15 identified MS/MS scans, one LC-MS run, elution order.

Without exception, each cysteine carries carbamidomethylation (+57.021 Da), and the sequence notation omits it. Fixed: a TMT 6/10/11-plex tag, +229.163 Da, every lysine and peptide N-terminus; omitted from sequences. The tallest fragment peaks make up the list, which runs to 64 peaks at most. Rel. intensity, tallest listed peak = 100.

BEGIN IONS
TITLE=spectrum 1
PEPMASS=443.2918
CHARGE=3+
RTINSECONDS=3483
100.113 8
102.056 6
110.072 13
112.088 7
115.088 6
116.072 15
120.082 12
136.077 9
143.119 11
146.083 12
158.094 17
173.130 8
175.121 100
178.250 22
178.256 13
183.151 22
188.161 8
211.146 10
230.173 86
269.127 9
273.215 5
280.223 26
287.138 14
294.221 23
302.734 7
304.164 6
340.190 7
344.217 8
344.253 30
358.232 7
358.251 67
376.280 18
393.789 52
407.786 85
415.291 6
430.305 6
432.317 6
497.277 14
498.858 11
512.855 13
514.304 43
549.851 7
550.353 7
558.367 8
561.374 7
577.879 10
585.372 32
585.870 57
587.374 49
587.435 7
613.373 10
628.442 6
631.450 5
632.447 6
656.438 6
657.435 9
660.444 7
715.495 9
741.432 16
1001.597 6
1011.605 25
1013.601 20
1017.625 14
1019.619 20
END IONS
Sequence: KQVPIER
Confidence: high, 95%
Modifications: only the fixed ones | Formula: C54[13C]8H108N14[15N]2O15 | Monoisotopic mass: 1326.8389 Da | Backbone bonds with an ion: 5 of 6 | Source protein: Prokaryotic membrane lipoprotein lipid attachment site profile (Dhaf_0501, B8FU19) | Species: Desulfitobacterium hafniense
Fragment assignments: imm E at 102.056 | imm R-NH3 at 112.088 | y1-NH3 at 158.094 | y1 at 175.121 | cleaved tag at 230.173 | y2-NH3 at 287.138 | b1^2+ at 294.221 | y2 at 304.164 | internal PIE at 340.190 | b2^2+ at 358.251 | b3^2+ at 407.786 | y4-NH3 at 497.277 | b5^2+ at 512.855 | y4 at 514.304 | b1 at 587.435 | y5 at 613.373 | b2 at 715.495 | y6 at 741.432

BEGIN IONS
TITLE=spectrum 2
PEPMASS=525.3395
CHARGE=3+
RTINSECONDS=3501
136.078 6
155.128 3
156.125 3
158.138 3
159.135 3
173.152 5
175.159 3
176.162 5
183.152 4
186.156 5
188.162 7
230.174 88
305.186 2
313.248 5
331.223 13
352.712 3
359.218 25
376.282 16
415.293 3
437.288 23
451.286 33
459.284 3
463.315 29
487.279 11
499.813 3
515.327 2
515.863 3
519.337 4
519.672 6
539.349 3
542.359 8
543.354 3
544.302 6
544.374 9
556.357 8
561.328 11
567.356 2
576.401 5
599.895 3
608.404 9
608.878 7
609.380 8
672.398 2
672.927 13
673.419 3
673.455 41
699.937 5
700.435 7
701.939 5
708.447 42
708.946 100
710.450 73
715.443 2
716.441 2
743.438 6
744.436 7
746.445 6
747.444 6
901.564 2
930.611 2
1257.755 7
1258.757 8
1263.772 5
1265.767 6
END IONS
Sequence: EQGKPISK
Confidence: very high, 99%
Modifications: only the fixed ones | Formula: C62[13C]12H127N14[15N]3O19 | Monoisotopic mass: 1572.9808 Da | Backbone bonds with an ion: 7 of 7 | Source protein: Phosphoglucosamine mutase (glmM, Q24NW7) | Species: Desulfitobacterium hafniense
Fragment assignments: cleaved tag at 230.174 | a1 at 331.223 | b1 at 359.218 | y1 at 376.282 | b4^2+ at 451.286 | a2 at 459.284 | y2 at 463.315 | b2 at 487.279 | b5^2+ at 499.813 | y5^2+ at 515.863 | prec-H2O^3+ at 519.337 | prec-NH3^3+ at 519.672 | internal QGK at 543.354 | b3 at 544.302 | y6^2+ at 544.374 | b6^2+ at 556.357 | y3 at 576.401 | y7-NH3^2+ at 599.895 | y7^2+ at 608.404 | y4 at 673.455 | b4 at 901.564

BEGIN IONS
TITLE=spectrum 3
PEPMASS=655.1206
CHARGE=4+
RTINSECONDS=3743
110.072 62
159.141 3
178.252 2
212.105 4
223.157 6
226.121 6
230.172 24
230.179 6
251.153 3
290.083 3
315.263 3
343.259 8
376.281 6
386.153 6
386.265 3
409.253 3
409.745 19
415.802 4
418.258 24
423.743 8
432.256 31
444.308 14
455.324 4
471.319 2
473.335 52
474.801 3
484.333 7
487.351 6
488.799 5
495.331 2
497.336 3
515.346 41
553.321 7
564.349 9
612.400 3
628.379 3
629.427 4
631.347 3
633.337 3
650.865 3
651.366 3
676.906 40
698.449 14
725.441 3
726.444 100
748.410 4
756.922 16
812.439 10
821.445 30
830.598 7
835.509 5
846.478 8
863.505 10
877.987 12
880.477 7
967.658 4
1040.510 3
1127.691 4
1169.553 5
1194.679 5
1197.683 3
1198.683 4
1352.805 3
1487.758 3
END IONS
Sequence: LTAPNHIECPQCHKPK
Confidence: very high, 99%
Modifications: only the fixed ones | Formula: C106[13C]12H192N29[15N]3O30S2 | Monoisotopic mass: 2616.4237 Da | Backbone bonds with an ion: 15 of 15 | Source protein: Large ribosomal subunit protein bL32 (rpmF, Q24U37) | Species: Desulfitobacterium hafniense
Fragment assignments: imm H at 110.072 | internal PN at 212.105 | internal HI-CO at 223.157 | internal PQ at 226.121 | cleaved tag at 230.172 | internal HI at 251.153 | internal EC at 290.083 | a1 at 315.263 | b1 at 343.259 | y1 at 376.281 | internal CPQ at 386.153 | y3^2+ at 415.802 | b6-NH3^2+ at 423.743 | b6^2+ at 432.256 | b2 at 444.308 | y2-H2O at 455.324 | y2 at 473.335 | y4^2+ at 484.333 | a3 at 487.351 | b7^2+ at 488.799 | internal HK at 495.331 | b3-H2O at 497.336 | b3 at 515.346 | b8^2+ at 553.321 | y5^2+ at 564.349 | b4 at 612.400 | y6^2+ at 628.379 | y11^3+ at 631.347 | b9^2+ at 633.337 | prec-NH3^4+ at 650.865 | y7^2+ at 676.906 | a5 at 698.449 | b5 at 726.444 | y8-NH3^2+ at 748.410 | y8^2+ at 756.922 | y9-H2O^2+ at 812.439 | y9^2+ at 821.445 | y3 at 830.598 | a6 at 835.509 | b6-NH3 at 846.478 | b6 at 863.505 | y10^2+ at 877.987 | internal PQCHK at 880.477 | y4 at 967.658 | y5 at 1127.691 | y7 at 1352.805

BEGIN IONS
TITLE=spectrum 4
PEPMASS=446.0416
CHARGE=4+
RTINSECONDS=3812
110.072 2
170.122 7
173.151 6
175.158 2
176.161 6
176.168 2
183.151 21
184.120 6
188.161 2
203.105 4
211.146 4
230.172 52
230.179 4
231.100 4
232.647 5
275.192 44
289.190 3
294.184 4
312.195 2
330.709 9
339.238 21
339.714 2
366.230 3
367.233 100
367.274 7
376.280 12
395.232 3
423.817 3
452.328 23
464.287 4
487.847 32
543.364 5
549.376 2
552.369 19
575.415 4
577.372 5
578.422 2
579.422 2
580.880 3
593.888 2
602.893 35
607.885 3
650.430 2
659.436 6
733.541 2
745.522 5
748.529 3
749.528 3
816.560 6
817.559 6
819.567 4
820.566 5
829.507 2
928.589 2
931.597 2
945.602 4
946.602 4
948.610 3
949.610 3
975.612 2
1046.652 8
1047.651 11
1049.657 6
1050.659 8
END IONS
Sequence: HPLTEAGIKK
Confidence: very high, 99%
Modifications: only the fixed ones | Formula: C73[13C]12H144N17[15N]3O20 | Monoisotopic mass: 1780.1179 Da | Backbone bonds with an ion: 9 of 9 | Source protein: Probable transaldolase (tal, B8FZ81) | Species: Desulfitobacterium hafniense
Fragment assignments: imm H at 110.072 | internal PL-CO at 183.151 | b1^2+ at 184.120 | internal TE-CO at 203.105 | internal PL at 211.146 | cleaved tag at 230.172 | internal TE at 231.100 | b2^2+ at 232.647 | b3^2+ at 289.190 | internal PLT-H2O at 294.184 | internal PLT at 312.195 | b4-H2O^2+ at 330.709 | a1 at 339.238 | b4^2+ at 339.714 | b1 at 367.233 | y2^2+ at 367.274 | y1 at 376.280 | b5-H2O^2+ at 395.232 | y3^2+ at 423.817 | y4^2+ at 452.328 | b2 at 464.287 | y5^2+ at 487.847 | y6-H2O^2+ at 543.364 | a3 at 549.376 | y6^2+ at 552.369 | b3 at 577.372 | y7-H2O^2+ at 593.888 | y7^2+ at 602.893 | y8-H2O^2+ at 650.430 | y8^2+ at 659.436 | y2 at 733.541

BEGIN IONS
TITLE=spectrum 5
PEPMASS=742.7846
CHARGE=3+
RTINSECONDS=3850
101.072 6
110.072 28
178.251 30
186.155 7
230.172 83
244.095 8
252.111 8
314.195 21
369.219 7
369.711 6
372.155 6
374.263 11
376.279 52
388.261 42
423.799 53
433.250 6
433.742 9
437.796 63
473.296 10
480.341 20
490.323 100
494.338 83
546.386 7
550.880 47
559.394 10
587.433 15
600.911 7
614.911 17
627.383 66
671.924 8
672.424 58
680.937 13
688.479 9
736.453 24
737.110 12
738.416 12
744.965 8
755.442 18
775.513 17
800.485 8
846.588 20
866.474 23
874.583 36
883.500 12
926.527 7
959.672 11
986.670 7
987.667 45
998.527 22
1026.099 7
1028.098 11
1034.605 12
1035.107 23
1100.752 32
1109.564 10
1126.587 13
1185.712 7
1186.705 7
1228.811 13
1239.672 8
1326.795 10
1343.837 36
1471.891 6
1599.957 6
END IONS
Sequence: KTSVLLQDQQHNK
Confidence: very high, 99%
Modifications: only the fixed ones | Formula: C89[13C]12H171N24[15N]3O28 | Monoisotopic mass: 2225.3101 Da | Backbone bonds with an ion: 12 of 12 | Source protein: Histone deacetylase superfamily (Dhaf_2733, B8FWE7) | Species: Desulfitobacterium hafniense
Fragment assignments: imm Q at 101.072 | imm H at 110.072 | cleaved tag at 230.172 | internal QD at 244.095 | internal HN at 252.111 | y3^2+ at 314.195 | y4-NH3^2+ at 369.711 | internal QDQ at 372.155 | y1 at 376.279 | b3^2+ at 388.261 | y5-NH3^2+ at 433.742 | b4^2+ at 437.796 | y2-NH3 at 473.296 | y2 at 490.323 | b5^2+ at 494.338 | b6^2+ at 550.880 | b1 at 587.433 | b7^2+ at 614.911 | y3 at 627.383 | b8^2+ at 672.424 | b2 at 688.479 | b9^2+ at 736.453 | prec-NH3^3+ at 737.110 | y4-NH3 at 738.416 | y4 at 755.442 | b3 at 775.513 | b10^2+ at 800.485 | a4 at 846.588 | y5-NH3 at 866.474 | b4 at 874.583 | y5 at 883.500 | a5 at 959.672 | b5 at 987.667 | y6 at 998.527 | b6 at 1100.752 | y7-NH3 at 1109.564 | y7 at 1126.587 | b7 at 1228.811 | y8 at 1239.672 | b8 at 1343.837 | b9 at 1471.891 | b10 at 1599.957

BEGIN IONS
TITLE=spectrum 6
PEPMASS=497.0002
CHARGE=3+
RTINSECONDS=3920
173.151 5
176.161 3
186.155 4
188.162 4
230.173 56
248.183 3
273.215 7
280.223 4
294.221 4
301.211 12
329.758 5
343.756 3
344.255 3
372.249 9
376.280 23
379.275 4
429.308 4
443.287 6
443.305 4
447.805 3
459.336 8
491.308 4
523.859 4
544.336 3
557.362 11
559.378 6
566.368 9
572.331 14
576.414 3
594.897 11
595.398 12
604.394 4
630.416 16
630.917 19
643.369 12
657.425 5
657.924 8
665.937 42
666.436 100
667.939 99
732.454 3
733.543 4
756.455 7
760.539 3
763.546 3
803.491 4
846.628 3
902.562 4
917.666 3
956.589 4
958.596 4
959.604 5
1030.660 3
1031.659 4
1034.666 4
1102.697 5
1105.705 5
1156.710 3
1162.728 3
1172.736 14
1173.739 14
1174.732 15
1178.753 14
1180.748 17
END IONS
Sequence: AAAEALKK
Confidence: very high, 99%
Modifications: only the fixed ones | Formula: C59[13C]12H124N13[15N]3O17 | Monoisotopic mass: 1487.9644 Da | Backbone bonds with an ion: 7 of 7 | Source protein: Short-chain dehydrogenase/reductase SDR (Dhaf_3341, B8G2K9) | Species: Desulfitobacterium hafniense
Fragment assignments: cleaved tag at 230.173 | a1 at 273.215 | b1 at 301.211 | a2 at 344.255 | b2 at 372.249 | y1 at 376.280 | b3 at 443.287 | y4^2+ at 459.336 | y5^2+ at 523.859 | a4 at 544.336 | b7^2+ at 557.362 | y6^2+ at 559.378 | b4 at 572.331 | y7^2+ at 594.897 | y7^2+ iso1 at 595.398 | b5 at 643.369 | y2 at 733.543 | b6 at 756.455 | y3 at 846.628 | y4 at 917.666

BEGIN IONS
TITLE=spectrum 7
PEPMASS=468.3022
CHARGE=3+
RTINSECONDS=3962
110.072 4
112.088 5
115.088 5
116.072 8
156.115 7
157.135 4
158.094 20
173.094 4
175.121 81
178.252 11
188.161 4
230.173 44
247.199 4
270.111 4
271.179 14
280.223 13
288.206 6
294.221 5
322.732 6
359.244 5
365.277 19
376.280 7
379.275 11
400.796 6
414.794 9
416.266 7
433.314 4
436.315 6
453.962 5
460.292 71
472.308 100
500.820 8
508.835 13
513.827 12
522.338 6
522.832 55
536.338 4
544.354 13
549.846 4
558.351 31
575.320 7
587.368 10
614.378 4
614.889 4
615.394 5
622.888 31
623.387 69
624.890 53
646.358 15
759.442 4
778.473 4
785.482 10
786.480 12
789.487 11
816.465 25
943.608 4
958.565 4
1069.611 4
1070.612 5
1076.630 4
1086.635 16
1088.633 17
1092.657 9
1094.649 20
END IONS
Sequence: KGLADTALR
Confidence: very high, 99%
Modifications: only the fixed ones | Formula: C56[13C]8H113N15[15N]2O17 | Monoisotopic mass: 1401.8709 Da | Backbone bonds with an ion: 8 of 8 | Source protein: DNA-directed RNA polymerase subunit beta' (rpoC, Q250N9) | Species: Desulfitobacterium hafniense
Fragment assignments: imm R-NH3 at 112.088 | y1-NH3 at 158.094 | internal TA at 173.094 | y1 at 175.121 | cleaved tag at 230.173 | y2-NH3 at 271.179 | y2 at 288.206 | b1^2+ at 294.221 | b2^2+ at 322.732 | y3 at 359.244 | b3^2+ at 379.275 | b4^2+ at 414.794 | y4 at 460.292 | b5^2+ at 472.308 | b6-H2O^2+ at 513.827 | b6^2+ at 522.832 | b7^2+ at 558.351 | y5 at 575.320 | b8^2+ at 614.889 | b8^2+ iso1 at 615.394 | y6 at 646.358 | y7 at 759.442 | y8 at 816.465 | b5 at 943.608

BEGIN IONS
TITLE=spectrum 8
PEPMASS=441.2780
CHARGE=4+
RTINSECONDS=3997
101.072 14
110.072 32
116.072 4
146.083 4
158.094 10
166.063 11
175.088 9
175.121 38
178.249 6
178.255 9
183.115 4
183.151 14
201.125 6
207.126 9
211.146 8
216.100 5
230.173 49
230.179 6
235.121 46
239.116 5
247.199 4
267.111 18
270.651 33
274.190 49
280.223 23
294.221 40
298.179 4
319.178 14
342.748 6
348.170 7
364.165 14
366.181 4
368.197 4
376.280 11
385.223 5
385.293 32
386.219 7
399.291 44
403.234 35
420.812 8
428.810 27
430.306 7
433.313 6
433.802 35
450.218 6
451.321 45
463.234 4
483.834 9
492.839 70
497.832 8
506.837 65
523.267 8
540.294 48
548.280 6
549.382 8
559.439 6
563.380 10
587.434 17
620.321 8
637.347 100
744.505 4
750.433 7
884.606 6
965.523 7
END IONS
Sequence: KPLSQLPHEVR
Confidence: very high, 99%
Modifications: only the fixed ones | Formula: C74[13C]8H138N20[15N]2O20 | Monoisotopic mass: 1761.0667 Da | Backbone bonds with an ion: 10 of 10 | Source protein: 16S rRNA (cytosine(967)-C(5))-methyltransferase (Dhaf_3851, B8FS79) | Species: Desulfitobacterium hafniense
Fragment assignments: imm Q at 101.072 | imm H at 110.072 | y1-NH3 at 158.094 | y1 at 175.121 | internal LS-H2O at 183.115 | internal PL-CO at 183.151 | internal LS at 201.125 | internal PH-CO at 207.126 | internal PL at 211.146 | internal SQ at 216.100 | cleaved tag at 230.173 | internal PH at 235.121 | internal HE-CO at 239.116 | internal HE at 267.111 | y4^2+ at 270.651 | y2 at 274.190 | b1^2+ at 294.221 | internal PLS at 298.179 | y5^2+ at 319.178 | b2^2+ at 342.748 | internal HEV-H2O at 348.170 | internal PHE at 364.165 | internal HEV at 366.181 | y3-H2O at 385.223 | b3^2+ at 399.291 | y3 at 403.234 | b4-H2O^2+ at 433.802 | internal PHEV at 463.234 | b5-H2O^2+ at 497.832 | b5^2+ at 506.837 | y4-NH3 at 523.267 | y4 at 540.294 | a1 at 559.439 | b6^2+ at 563.380 | b1 at 587.434 | y5-NH3 at 620.321 | y5 at 637.347 | y6 at 750.433 | b4 at 884.606 | y8 at 965.523

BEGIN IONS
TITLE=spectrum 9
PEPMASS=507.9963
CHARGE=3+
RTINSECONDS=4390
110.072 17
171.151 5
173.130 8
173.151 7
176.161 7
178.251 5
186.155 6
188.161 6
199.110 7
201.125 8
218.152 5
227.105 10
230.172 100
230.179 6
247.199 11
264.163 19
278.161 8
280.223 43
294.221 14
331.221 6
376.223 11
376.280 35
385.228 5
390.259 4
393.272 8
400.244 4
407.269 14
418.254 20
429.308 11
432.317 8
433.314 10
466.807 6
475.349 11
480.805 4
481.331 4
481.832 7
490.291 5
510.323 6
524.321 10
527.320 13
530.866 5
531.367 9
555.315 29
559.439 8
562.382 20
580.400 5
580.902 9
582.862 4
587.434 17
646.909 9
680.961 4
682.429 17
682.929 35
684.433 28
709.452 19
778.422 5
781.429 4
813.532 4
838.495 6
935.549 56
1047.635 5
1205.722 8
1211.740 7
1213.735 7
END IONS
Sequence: KPEFSVK
Confidence: very high, 99%
Modifications: only the fixed ones | Formula: C63[13C]12H123N12[15N]3O17 | Monoisotopic mass: 1520.9535 Da | Backbone bonds with an ion: 6 of 6 | Source protein: Transcriptional regulator, AraC family (Dhaf_4320, B8FUQ5) | Species: Desulfitobacterium hafniense
Fragment assignments: cleaved tag at 230.172 | b1^2+ at 294.221 | y1 at 376.280 | b3^2+ at 407.269 | y2 at 475.349 | b4^2+ at 480.805 | b5^2+ at 524.321 | a1 at 559.439 | y3 at 562.382 | b1 at 587.434 | y4 at 709.452 | b3 at 813.532 | y5 at 838.495 | y6 at 935.549 | b5 at 1047.635

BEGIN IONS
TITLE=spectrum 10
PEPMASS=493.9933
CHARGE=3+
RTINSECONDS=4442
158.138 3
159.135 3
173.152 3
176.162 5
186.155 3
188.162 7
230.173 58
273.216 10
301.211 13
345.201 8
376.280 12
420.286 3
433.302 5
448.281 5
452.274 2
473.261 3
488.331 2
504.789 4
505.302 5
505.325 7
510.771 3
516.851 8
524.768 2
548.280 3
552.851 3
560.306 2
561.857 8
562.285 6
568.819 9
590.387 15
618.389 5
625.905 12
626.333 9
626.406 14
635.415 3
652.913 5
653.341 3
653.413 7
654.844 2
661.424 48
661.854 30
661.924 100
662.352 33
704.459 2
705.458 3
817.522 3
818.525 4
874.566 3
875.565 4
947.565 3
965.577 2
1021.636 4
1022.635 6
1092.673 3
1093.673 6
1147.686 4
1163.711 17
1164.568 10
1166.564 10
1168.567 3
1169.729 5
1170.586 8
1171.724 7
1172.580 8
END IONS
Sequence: AFGLKEK
Confidence: high, 90%
Modifications: only the fixed ones | Formula: C61[13C]12H121N12[15N]3O16 | Monoisotopic mass: 1478.9429 Da | Backbone bonds with an ion: 6 of 6 | Source protein: Iron-sulfur cluster carrier protein (Dhaf_1985, B8FRB0) | Species: Desulfitobacterium hafniense
Fragment assignments: cleaved tag at 230.173 | a1 at 273.216 | b1 at 301.211 | y1 at 376.280 | a2 at 420.286 | b2 at 448.281 | b5^2+ at 488.331 | b3 at 505.302 | y2 at 505.325 | y5^2+ at 516.851 | b6^2+ at 552.851 | y6^2+ at 590.387 | b4 at 618.389

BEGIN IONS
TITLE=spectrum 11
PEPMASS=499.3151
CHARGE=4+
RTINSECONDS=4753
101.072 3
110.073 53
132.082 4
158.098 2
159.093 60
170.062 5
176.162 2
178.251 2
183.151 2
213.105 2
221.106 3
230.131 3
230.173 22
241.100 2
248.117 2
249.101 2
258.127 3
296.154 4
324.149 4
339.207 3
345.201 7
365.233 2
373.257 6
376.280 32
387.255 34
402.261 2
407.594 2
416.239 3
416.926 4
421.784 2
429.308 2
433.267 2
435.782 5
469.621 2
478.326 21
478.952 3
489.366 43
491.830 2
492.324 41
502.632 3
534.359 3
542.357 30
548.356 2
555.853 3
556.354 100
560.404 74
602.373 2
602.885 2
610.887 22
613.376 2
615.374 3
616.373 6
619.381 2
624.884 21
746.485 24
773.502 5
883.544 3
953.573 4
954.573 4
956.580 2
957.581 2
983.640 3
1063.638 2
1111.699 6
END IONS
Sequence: DAKPLQHWALK
Confidence: very high, 99%
Modifications: only the fixed ones | Formula: C85[13C]12H155N20[15N]3O21 | Monoisotopic mass: 1993.2082 Da | Backbone bonds with an ion: 10 of 10 | Source protein: Dihydropteroate synthase DHPS (Dhaf_2792, B8FX97) | Species: Desulfitobacterium hafniense
Fragment assignments: imm Q at 101.072 | imm H at 110.073 | imm W at 159.093 | internal WA-CO at 230.131 | cleaved tag at 230.173 | internal WA at 258.127 | internal HW-CO at 296.154 | internal HW at 324.149 | internal PLQ at 339.207 | b1 at 345.201 | y4-NH3^2+ at 365.233 | y1 at 376.280 | b3^2+ at 387.255 | b2 at 416.239 | b7^3+ at 416.926 | internal AK at 429.308 | b4^2+ at 435.782 | b8^3+ at 478.952 | y2 at 489.366 | b5^2+ at 492.324 | b9^3+ at 502.632 | b6^2+ at 556.354 | y3 at 560.404 | b7-NH3^2+ at 616.373 | b7^2+ at 624.884 | y4 at 746.485 | b3 at 773.502 | y5 at 883.544 | b5 at 983.640 | b6 at 1111.699

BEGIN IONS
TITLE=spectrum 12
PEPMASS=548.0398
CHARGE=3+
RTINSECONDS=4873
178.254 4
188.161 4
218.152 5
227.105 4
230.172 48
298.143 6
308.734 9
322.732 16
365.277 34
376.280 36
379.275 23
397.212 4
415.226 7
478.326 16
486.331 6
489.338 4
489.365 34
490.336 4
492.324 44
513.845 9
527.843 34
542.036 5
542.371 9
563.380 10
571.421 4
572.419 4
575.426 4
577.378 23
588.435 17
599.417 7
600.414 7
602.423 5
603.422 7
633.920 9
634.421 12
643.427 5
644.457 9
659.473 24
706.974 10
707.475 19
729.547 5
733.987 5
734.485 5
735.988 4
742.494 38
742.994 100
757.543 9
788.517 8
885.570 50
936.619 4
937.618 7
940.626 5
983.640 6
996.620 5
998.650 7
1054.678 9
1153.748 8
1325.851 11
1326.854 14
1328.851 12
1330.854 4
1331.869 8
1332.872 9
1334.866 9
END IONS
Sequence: GKLPEAVLK
Confidence: very high, 99%
Modifications: only the fixed ones | Formula: C68[13C]12H139N14[15N]3O18 | Monoisotopic mass: 1641.0798 Da | Backbone bonds with an ion: 7 of 8 | Source protein: Arsenite-activated ATPase ArsA (Dhaf_1189, B8G132) | Species: Desulfitobacterium hafniense
Fragment assignments: internal PE at 227.105 | cleaved tag at 230.172 | internal PEA at 298.143 | b2^2+ at 322.732 | y1 at 376.280 | b3^2+ at 379.275 | internal PEAV at 397.212 | y2 at 489.365 | b5^2+ at 492.324 | b6^2+ at 527.843 | prec-H2O^3+ at 542.036 | prec-H2O^3+ iso1 at 542.371 | b7^2+ at 577.378 | y3 at 588.435 | b8^2+ at 633.920 | b8^2+ iso1 at 634.421 | b2 at 644.457 | y4 at 659.473 | a3 at 729.547 | b3 at 757.543 | y5 at 788.517 | y6 at 885.570 | b5 at 983.640 | y7 at 998.650 | b6 at 1054.678 | b7 at 1153.748

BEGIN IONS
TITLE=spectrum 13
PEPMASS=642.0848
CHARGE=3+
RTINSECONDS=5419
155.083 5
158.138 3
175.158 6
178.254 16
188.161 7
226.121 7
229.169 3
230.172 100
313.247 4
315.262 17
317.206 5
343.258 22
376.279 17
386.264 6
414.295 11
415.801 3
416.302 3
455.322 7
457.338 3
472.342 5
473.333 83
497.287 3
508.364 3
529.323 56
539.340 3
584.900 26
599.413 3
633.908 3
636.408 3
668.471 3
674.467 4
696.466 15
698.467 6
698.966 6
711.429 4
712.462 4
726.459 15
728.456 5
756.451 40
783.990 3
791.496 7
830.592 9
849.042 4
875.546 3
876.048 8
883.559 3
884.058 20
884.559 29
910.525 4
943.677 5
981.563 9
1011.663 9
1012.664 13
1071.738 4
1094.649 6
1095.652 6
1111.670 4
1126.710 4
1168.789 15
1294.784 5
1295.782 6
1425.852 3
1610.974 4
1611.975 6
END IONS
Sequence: IADLNPGALKPK
Confidence: very high, 99%
Modifications: only the fixed ones | Formula: C80[13C]12H157N18[15N]3O22 | Monoisotopic mass: 1923.2126 Da | Backbone bonds with an ion: 10 of 11 | Source protein: Molybdopterin oxidoreductase (Dhaf_1197, B8G140) | Species: Desulfitobacterium hafniense
Fragment assignments: internal PG at 155.083 | internal PGA at 226.121 | cleaved tag at 230.172 | a1 at 315.262 | b1 at 343.258 | y1 at 376.279 | b2 at 414.295 | y3^2+ at 415.801 | y3^2+ iso1 at 416.302 | y2-H2O at 455.322 | y4^2+ at 472.342 | y2 at 473.333 | b3 at 529.323 | y7^2+ at 584.900 | internal GALK at 599.413 | prec-NH3^3+ at 636.408 | internal PGALK at 696.466 | y9^2+ at 698.467 | y9^2+ iso1 at 698.966 | b10^2+ at 726.459 | a5 at 728.456 | b5 at 756.451 | y11^2+ at 791.496 | y3 at 830.592 | b7 at 910.525 | y4 at 943.677 | b8 at 981.563 | y6 at 1071.738 | b9 at 1094.649 | b9 iso1 at 1095.652 | y7 at 1168.789

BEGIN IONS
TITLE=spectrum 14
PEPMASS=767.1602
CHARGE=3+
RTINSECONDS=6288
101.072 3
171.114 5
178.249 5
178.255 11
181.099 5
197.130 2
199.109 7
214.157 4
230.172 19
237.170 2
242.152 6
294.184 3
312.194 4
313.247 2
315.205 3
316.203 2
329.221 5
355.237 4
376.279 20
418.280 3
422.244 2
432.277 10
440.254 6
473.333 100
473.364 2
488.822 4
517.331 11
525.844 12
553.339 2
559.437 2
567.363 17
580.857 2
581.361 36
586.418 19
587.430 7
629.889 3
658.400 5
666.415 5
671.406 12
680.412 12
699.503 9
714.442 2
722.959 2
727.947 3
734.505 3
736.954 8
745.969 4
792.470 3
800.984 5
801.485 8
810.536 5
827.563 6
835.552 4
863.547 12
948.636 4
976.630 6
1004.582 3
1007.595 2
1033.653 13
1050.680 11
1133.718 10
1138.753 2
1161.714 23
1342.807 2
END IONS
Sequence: KFELGQPTLQLLPK
Confidence: very high, 99%
Modifications: only the fixed ones | Formula: C100[13C]12H186N21[15N]3O26 | Monoisotopic mass: 2298.4284 Da | Backbone bonds with an ion: 13 of 13 | Source protein: Glycine--tRNA ligase beta subunit (glyS, B8FUJ0) | Species: Desulfitobacterium hafniense
Fragment assignments: imm Q at 101.072 | internal LG at 171.114 | internal PT-H2O at 181.099 | internal PT at 199.109 | internal LQ-CO at 214.157 | cleaved tag at 230.172 | y2^2+ at 237.170 | internal LQ at 242.152 | internal PTL-H2O at 294.184 | internal PTL at 312.194 | internal LQL at 355.237 | y1 at 376.279 | b3^2+ at 432.277 | internal QPTL at 440.254 | y2 at 473.333 | b4^2+ at 488.822 | b5^2+ at 517.331 | internal PTLQL at 553.339 | a1 at 559.437 | b6^2+ at 581.361 | y3 at 586.418 | b1 at 587.430 | b7^2+ at 629.889 | b8-H2O^2+ at 671.406 | b8^2+ at 680.412 | y4 at 699.503 | b9-H2O^2+ at 727.947 | b2 at 734.505 | b9^2+ at 736.954 | b10-NH3^2+ at 792.470 | b10^2+ at 800.984 | b10^2+ iso1 at 801.485 | y5-NH3 at 810.536 | y5 at 827.563 | a3 at 835.552 | b3 at 863.547 | a4 at 948.636 | b4 at 976.630 | b5 at 1033.653 | a6 at 1133.718 | y8 at 1138.753 | b6 at 1161.714

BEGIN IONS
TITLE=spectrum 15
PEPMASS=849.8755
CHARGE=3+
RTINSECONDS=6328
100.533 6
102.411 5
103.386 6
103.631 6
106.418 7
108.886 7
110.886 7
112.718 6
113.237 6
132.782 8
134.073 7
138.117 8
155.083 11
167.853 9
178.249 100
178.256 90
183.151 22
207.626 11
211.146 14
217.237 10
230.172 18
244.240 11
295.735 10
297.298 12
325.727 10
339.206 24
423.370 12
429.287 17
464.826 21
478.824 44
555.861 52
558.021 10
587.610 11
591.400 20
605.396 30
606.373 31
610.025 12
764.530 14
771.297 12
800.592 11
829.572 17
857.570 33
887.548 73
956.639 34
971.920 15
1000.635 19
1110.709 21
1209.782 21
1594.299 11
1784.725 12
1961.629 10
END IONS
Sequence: KGVNVPGVPIQLPAITEK
Confidence: high, 90%
Modifications: only the fixed ones | Formula: C109[13C]12H206N25[15N]3O30 | Monoisotopic mass: 2546.5768 Da | Backbone bonds with an ion: 7 of 17 | Source protein: Pyruvate kinase (Dhaf_2755, B8FWG8) | Species: Desulfitobacterium hafniense
Fragment assignments: cleaved tag at 230.172 | internal PIQ at 339.206 | b4^2+ at 429.287 | b5^2+ at 478.824 | b7^2+ at 555.861 | b8^2+ at 605.396 | y3 at 606.373 | a4 at 829.572 | b4 at 857.570 | y6 at 887.548 | b5 at 956.639 | y7 at 1000.635 | b7 at 1110.709 | b8 at 1209.782

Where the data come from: The biological material was derived from Desulfitobacterium hafniense DCB-2. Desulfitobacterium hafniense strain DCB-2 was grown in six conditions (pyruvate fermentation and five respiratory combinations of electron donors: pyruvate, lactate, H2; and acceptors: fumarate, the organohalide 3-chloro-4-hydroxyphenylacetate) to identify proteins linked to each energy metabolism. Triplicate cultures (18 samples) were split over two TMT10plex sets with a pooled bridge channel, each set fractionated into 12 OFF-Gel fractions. Sample conditions: strain: DCB-2; material: cells; extract: OFF-Gel peptide fraction; fraction: 11. Enzymatic digestion was performed using trypsin. Instrument: Orbitrap Fusion Lumos; fragmentation: HCD.